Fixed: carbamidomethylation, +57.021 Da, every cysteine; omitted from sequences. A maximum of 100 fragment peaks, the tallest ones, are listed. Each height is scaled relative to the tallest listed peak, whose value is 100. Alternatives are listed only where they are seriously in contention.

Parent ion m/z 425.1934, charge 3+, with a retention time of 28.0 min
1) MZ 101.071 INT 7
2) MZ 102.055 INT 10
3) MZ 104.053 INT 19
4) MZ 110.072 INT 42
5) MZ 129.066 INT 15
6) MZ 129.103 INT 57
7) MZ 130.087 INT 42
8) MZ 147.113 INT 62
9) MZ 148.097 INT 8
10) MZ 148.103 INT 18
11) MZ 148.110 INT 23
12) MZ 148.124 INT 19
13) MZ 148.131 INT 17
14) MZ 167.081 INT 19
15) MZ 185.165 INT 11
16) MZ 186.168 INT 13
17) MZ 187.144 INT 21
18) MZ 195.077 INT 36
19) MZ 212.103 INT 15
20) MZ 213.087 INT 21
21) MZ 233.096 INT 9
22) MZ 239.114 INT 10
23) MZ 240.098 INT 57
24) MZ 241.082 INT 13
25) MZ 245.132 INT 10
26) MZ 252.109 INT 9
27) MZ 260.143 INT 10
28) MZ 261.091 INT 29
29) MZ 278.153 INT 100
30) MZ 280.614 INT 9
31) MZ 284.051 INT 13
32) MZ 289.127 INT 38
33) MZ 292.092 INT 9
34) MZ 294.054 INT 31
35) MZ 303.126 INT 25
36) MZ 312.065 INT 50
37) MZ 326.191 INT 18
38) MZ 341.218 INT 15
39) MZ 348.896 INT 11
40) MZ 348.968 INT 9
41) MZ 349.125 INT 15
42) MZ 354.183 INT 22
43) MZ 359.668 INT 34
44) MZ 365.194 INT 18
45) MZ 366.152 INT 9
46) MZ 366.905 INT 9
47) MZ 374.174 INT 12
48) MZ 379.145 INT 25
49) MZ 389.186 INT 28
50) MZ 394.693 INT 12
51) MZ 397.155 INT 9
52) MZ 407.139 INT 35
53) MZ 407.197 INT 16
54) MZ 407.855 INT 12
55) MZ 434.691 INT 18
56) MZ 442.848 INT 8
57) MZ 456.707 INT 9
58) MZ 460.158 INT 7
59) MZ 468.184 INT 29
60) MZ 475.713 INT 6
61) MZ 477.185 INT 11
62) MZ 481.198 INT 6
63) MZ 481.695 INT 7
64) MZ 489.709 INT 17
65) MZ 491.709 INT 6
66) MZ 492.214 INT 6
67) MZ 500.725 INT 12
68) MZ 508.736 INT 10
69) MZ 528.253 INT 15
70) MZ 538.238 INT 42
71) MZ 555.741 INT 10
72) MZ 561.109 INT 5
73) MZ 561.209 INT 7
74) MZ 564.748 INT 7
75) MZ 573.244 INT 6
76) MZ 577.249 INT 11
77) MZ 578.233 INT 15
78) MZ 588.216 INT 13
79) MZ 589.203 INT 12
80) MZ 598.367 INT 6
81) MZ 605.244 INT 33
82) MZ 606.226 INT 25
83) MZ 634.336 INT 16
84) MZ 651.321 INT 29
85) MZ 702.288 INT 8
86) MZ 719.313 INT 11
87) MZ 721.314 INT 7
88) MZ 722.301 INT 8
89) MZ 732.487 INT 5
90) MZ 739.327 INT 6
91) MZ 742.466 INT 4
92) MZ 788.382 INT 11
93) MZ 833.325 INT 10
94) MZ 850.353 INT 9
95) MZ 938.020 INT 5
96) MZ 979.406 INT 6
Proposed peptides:
- QENNHLMEMK	0.99
Molecular formula: C51H84N16O18S2 | Calculated monoisotopic mass: 1272.5591 Da | Precursor mass error: -0.6 ppm | Cleavages seen: 7 of 9 | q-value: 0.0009 | Protein's organism: Homo sapiens
Fragment matches:
y2 278.15
y1 147.11
y1-18 129.10
b2-18 240.10
imm. H 110.07
y4 538.24
y1-17 130.09
b6-18(2+) 359.67
b5-18 605.24
y5 651.32
b4-18 468.18
internal-ME 261.09
y3-18 389.19
b5-17 606.23
b5-18(2+) 303.13
imm. M 104.05
internal-NHL 365.19
b8-18(2+) 489.71
y3 407.20
b2-17 241.08
internal-LME 374.17
y6(2+) 394.69
y6 788.38
b6-17 719.31
y2-18 260.14
internal-LM 245.13
y8(2+) 508.74
imm. E 102.06
internal-NH 252.11
b7-17 850.35
internal-NNH 366.15
internal-ME-28 233.10
a1 101.07
y9-17(2+) 564.75

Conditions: Material from Homo sapiens was analysed. Sample conditions: run type: fraction series; material: purified dynactin complex from brain; treatment: BS3 crosslinking; dose: 1.5 mM BS3; time: 2 hours crosslinking at 4 °C; extract: strong cation exchange crosslink enrichment; fraction: SCX fractions 18-19. Proteolysis: trypsin. Spectra from Orbitrap Fusion Lumos.